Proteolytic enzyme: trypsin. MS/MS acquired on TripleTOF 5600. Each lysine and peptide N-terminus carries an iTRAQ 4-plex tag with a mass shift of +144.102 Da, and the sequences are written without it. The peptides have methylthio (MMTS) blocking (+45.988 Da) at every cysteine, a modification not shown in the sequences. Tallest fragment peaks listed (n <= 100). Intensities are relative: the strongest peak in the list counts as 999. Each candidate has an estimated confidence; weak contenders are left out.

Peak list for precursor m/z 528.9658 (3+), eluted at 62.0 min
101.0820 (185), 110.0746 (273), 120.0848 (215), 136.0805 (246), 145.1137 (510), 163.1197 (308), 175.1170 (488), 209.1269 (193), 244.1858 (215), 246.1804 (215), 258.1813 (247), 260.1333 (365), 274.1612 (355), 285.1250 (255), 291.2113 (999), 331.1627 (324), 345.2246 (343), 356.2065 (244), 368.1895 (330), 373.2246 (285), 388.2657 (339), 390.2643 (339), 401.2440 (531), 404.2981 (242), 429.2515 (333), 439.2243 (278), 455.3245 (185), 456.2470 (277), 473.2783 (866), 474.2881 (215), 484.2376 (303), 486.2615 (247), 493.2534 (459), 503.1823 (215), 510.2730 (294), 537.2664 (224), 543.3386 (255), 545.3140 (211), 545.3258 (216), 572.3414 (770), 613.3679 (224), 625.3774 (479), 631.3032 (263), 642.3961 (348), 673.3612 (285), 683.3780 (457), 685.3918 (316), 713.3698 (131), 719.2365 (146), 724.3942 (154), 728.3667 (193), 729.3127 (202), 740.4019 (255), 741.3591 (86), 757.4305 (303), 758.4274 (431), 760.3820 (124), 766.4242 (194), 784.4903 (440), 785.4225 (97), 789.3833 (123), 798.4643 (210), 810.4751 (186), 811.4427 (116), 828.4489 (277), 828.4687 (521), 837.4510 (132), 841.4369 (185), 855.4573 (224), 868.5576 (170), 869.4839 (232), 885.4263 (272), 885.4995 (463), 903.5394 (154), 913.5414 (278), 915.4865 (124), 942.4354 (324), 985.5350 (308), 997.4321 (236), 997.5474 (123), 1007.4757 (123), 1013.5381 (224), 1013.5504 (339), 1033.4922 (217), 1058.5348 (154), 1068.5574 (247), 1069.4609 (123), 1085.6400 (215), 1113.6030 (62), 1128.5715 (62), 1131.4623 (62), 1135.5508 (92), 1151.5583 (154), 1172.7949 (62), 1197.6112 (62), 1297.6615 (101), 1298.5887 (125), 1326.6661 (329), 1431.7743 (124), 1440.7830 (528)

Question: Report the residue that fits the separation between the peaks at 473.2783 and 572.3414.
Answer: The distance between the peaks is 99.0631, which fits the residue mass of valine (V), 99.0684.

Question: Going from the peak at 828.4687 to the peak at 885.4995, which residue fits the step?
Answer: They sit 57.0308 apart, and that matches glycine (G) (residue mass 57.0215).

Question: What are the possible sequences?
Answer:
1. ILRDADGQVQGIR	0.99

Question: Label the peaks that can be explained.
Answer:
y1 175.1170
y3 345.2246
y4 473.2783
y5 572.3414
b4-17 625.3774
b4 642.3961
y6-17 683.3780
y7-17 740.4019
y7 757.4305
b6-18 810.4751
b6-17 811.4427
b6 828.4687
b7 885.4995
b8 1013.5504
y10 1058.5348
y11-17 1197.6112

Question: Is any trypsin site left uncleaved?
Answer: Total missed: 1 (after R3).

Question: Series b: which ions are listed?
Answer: b4, b6, b7 and b8.

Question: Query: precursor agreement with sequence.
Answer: Theoretical m/z = 528.9695, thus error = -6.9 ppm.